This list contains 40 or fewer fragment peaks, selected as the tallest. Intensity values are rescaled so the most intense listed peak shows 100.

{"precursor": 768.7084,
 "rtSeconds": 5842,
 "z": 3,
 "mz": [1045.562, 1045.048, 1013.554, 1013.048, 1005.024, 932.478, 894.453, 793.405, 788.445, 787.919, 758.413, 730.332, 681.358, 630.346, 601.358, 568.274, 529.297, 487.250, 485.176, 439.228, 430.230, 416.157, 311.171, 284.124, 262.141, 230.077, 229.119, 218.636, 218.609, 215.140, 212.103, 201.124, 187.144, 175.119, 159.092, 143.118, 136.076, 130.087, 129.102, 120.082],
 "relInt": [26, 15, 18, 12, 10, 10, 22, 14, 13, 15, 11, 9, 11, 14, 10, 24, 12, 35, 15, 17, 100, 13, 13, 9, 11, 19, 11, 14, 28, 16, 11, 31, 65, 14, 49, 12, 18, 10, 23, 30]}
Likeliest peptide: [Carbamidomethyl]-GDWSVGAPGGVQEITYTVPADK, probability 25%; else GD[Carbamidomethyl]WSVGAPGGVQEITYTVPADK, probability 15%
Too few site-determining ions to place the modification firmly.
Observed mass: 2303.103 Da
Identified fragments for the first candidate:
| m/z | ion |
|---|---|
| 262.141 | y2 |
| 430.230 | y4 |
| 529.297 | y5 |
| 630.346 | y6 |
| 793.405 | y7 |
| 894.453 | y8 |
| 787.919 | y15++ |
| 230.077 | b2 |
| 416.157 | b3 |
| 129.102 | y1-H2O |
| 130.087 | y1-NH3 |
| 485.176 | b4-H2O |
| 212.103 | int PGG |
| 284.124 | int PAD |
| 311.171 | int PGGV |
| 439.228 | int PGGVQ |
| 568.274 | int PGGVQE |
| 136.076 | immonium Y |
| 159.092 | immonium W |

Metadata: The sample originates from Homo sapiens. Sample details: material: CD4+ T helper cells (TH0 culture); treatment: UV crosslinking; extract: oligo-dT RNA interactome capture eluate, RNase treated. The digesting enzyme was trypsin. The measurements used Q Exactive HF as the mass spectrometer and HCD for fragmentation.